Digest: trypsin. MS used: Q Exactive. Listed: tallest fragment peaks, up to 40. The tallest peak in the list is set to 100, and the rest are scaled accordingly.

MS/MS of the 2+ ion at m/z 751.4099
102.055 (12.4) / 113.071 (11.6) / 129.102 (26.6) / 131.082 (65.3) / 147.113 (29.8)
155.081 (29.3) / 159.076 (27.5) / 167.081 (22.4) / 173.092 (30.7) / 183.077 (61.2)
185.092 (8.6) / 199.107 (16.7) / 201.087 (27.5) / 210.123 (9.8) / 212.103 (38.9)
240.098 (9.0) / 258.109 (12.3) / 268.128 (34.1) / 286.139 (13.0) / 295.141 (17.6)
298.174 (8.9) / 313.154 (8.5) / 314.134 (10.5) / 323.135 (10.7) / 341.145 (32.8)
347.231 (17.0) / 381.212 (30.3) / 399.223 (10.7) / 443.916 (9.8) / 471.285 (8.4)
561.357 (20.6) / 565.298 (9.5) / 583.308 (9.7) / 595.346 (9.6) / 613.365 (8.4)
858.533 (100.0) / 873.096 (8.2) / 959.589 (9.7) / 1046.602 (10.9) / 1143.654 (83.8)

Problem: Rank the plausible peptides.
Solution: EAGTPSTPTVTITVK [0.99]

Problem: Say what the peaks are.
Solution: 102.055: a(1) | 129.102: y(1)-H2O | 131.082: int. GT-CO | 147.113: y(1) | 159.076: int. GT | 167.081: int. PS-H2O | 173.092: a(2) | 183.077: b(2)-H2O | 185.092: int. PS | 199.107: int. TP | 201.087: b(2) | 240.098: b(3)-H2O | 258.109: b(3) | 268.128: int. TPS-H2O | 286.139: int. TPS | 298.174: int. PTV | 341.145: b(4)-H2O | 347.231: y(3) | 399.223: int. TPTV | 471.285: y(9)-H2O(2+) | 561.357: y(5) | 583.308: int. PSTPTV | 858.533: y(8) | 959.589: y(9) | 1046.602: y(10) | 1143.654: y(11)

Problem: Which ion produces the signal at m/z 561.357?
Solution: The signal at m/z 561.357 corresponds to y(5), namely the last 5 residues (TITVK), charge 1+.

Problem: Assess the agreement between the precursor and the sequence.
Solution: With a calculated m/z of 751.4090, the error comes to +1.1 ppm.

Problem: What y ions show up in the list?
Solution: y1, y3, y5, y8, y9, y10 and y11.